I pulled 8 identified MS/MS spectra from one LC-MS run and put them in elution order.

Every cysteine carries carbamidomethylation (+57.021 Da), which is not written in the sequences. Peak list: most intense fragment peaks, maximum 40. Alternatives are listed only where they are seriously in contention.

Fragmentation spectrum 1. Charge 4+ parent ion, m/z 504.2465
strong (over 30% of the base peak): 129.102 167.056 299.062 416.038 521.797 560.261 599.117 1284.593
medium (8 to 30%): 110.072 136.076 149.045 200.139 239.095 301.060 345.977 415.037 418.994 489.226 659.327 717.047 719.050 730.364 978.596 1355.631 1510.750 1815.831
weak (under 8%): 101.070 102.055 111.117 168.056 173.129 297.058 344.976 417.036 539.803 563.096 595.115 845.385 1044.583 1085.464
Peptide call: AKVTGKEASCHDAVAGCPR (confidence 90%)
Intensity explained: 25%
Taxon: Mus musculus
Ion assignments:
102.055: imm(E)
110.072: imm(H)
200.139: b2
489.226: y4
560.261: y5
659.327: y6
730.364: y7
845.385: y8
1284.593: b12
1355.631: b13

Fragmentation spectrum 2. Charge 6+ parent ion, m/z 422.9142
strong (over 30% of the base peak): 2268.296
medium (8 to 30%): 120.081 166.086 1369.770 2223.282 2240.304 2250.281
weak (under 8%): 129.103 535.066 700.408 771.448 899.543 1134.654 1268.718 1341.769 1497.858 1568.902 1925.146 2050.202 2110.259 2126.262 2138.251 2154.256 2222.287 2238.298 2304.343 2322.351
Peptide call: [Acetyl]-SSKRAKAKTTKKRPQRATSNVF (confidence 90%)
Intensity explained: 79%
Taxon: Mus musculus
Ion assignments:
120.081: imm(F)
166.086: y1
700.408: b6
771.448: b7
899.543: b8
1134.654: b20^2+
2050.202: b18-NH3
2126.262: a19
2154.256: b19
2240.304: a20
2250.281: b20-H2O
2268.296: b20

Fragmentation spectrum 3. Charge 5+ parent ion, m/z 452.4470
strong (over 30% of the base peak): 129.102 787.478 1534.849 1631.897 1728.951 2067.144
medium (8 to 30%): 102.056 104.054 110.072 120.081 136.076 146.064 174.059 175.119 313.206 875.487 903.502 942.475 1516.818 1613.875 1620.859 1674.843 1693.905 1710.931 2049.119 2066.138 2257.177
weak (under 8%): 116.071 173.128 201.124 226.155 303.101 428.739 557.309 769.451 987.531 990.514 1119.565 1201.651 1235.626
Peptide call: [Acetyl]-MEVKPPPGRPQPDSGRRRR (confidence 90%)
Intensity explained: 53%
Taxon: Mus musculus
Ion assignments:
102.056: imm(E)
104.054: imm(M)
146.064: a1
174.059: b1
175.119: y1
226.155: internal-KP
303.101: b2
787.478: y6
1534.849: y13
1613.875: y14-H2O
1631.897: y14
1710.931: y15-H2O
1728.951: y15
2067.144: y18-H2O

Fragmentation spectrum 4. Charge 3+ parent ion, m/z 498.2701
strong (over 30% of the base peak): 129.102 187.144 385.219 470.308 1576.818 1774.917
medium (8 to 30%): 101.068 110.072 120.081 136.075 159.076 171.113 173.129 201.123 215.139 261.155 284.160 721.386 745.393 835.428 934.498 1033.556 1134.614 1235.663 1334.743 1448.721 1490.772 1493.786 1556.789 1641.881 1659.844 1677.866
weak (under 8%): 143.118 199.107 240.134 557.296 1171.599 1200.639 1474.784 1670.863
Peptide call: SAVTTVVNPKYEGK (confidence 99%)
Intensity explained: 22%
Taxon: Mus musculus
Ion assignments:
129.102: y1-H2O
136.075: imm(Y)
159.076: b2
240.134: b3-H2O
721.386: y6
835.428: y7
934.498: y8
1134.614: y10
1235.663: y11
Likely co-fragmented peptide: TLPTKETIEQEKRSEIS [z=4] - b2 215.139, y12 1448.721, y13 1576.818, b14 1641.881, y14 1677.866, y15 1774.917

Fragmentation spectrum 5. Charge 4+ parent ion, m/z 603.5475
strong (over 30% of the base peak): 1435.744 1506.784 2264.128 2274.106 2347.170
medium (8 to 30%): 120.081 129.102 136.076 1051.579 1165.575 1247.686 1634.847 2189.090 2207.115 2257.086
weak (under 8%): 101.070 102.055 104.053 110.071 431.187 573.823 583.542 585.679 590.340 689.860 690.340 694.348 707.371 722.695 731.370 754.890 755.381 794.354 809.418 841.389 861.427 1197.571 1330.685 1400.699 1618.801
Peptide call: M[Oxidation]GSNRGASQAGMTGYGRPRQIIS (confidence 85%); alternatively anything else (confidence 15%)
Intensity explained: 47%
Taxon: Mus musculus
Ion assignments:
101.070: imm(Q)
104.053: imm(M)
136.076: imm(Y)
573.823: y10^2+
689.860: y12^2+
707.371: y20^3+
755.381: y22^3+
809.418: y15-NH3^2+
841.389: b9-CH4SO
1247.686: y11
1435.744: y13
1506.784: y14
1634.847: y15
2189.090: y21-H2O
2207.115: y21
2264.128: y22

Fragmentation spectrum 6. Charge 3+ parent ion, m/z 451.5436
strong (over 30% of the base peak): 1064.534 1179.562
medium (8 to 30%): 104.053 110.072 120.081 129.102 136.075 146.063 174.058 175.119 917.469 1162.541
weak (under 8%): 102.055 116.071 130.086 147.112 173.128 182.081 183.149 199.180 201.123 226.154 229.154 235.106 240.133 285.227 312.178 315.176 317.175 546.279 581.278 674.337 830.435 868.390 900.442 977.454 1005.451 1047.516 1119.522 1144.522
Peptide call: [Acetyl]-MDFSRQSFHR (confidence 99%)
Intensity explained: 77%
Taxon: Mus musculus
Ion assignments:
104.053: imm(M)
110.072: imm(H)
120.081: imm(F)
146.063: a1
174.058: b1
175.119: y1
235.106: internal-FS
312.178: y2
546.279: y4
581.278: y9-H2O^2+
674.337: y5
830.435: y6
900.442: y7-NH3
917.469: y7
1047.516: y8-NH3
1064.534: y8
1162.541: y9-NH3
1179.562: y9

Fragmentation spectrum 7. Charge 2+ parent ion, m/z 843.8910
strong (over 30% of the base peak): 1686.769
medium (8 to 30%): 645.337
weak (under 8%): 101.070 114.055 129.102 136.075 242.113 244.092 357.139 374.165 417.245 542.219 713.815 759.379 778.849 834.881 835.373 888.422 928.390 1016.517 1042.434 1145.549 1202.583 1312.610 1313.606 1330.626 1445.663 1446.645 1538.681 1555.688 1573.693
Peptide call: [Acetyl]-AQDQGEKENPMREL (confidence 99%)
Intensity explained: 93%
Taxon: Mus musculus
Ion assignments:
101.070: imm(Q)
114.055: b1
242.113: b2
244.092: internal-QD
357.139: b3
417.245: y3
542.219: b5
645.337: y5
713.815: b12^2+
759.379: y6
778.849: y13-NH3^2+
834.881: prec-H2O^2+
835.373: prec-NH3^2+
888.422: y7
928.390: b8
1016.517: y8
1042.434: b9
1145.549: y9
1202.583: y10
1312.610: y11-H2O
1313.606: y11-NH3
1330.626: y11
1445.663: y12
1555.688: b13
1686.769: prec

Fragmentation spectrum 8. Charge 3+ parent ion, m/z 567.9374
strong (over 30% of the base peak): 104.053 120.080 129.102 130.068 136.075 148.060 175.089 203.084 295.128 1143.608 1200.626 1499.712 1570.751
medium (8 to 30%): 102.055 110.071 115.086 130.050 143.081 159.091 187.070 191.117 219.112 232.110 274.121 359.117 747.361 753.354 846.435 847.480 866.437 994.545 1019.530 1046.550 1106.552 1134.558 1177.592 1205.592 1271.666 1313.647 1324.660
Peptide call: MAADGDFKIKCVAFE (confidence 99%)
Intensity explained: 58%
Taxon: Mus musculus
Ion assignments:
102.055: imm(E)
104.053: imm(M)
115.086: internal-AA-CO
120.080: imm(F)
130.050: y1-H2O
143.081: internal-AA
148.060: y1
175.089: a2
187.070: internal-AD
191.117: internal-AF-CO
203.084: b2
219.112: internal-AF
274.121: b3
295.128: y2
359.117: internal-ADGD
753.354: y6
866.437: y7
1313.647: y11
1499.712: y13
1570.751: y14
Likely co-fragmented peptide: QQMWISKQEYDEAGPSIVHRKCF [z=5] - y6 846.435, y8 1046.550, y9 1143.608, y10 1200.626, y11 1271.666

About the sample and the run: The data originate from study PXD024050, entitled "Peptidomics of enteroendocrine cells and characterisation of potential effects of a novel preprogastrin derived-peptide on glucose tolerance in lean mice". Sample organism: Mus musculus. Peptidomics of mouse enteroendocrine cells (FACS-purified NeuroD1/YFP-positive cells), gastrointestinal tissue and primary intestinal culture supernatants to identify novel gut-derived peptides. Designs include regional comparison along the gut, basal versus forskolin/IBMX/glucose-stimulated secretion, and lean versus high fat diet-fed mice. Selected candidate peptides were then tested in vivo for effects on glucose tolerance. Digestion protocol: none (no protease). Instrument: Q Exactive.